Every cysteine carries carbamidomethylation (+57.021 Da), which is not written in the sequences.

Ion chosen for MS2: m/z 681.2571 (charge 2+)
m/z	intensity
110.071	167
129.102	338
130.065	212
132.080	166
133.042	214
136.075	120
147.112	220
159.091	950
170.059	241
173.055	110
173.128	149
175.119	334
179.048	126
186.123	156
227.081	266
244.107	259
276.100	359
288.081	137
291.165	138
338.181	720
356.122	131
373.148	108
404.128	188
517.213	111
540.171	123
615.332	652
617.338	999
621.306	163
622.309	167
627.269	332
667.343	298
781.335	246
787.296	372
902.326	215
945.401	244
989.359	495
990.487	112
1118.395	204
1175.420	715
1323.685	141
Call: WGESDCSSDYR (confidence 99%)
Molecular formula: C55H76N16O23S; Observed mass: 1360.500 Da
Assigned peaks:
mz,ion
175.119,y1
338.181,y2
627.269,y5
787.296,y6
902.326,y7
989.359,y8
1118.395,y9
1175.420,y10
244.107,b2
373.148,b3
133.042,imm C(cam)
136.075,imm Y
159.091,imm W

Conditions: Derived from Actinia fragacea. Proteins were proteolysed with trypsin. Instrument = Q Exactive HF.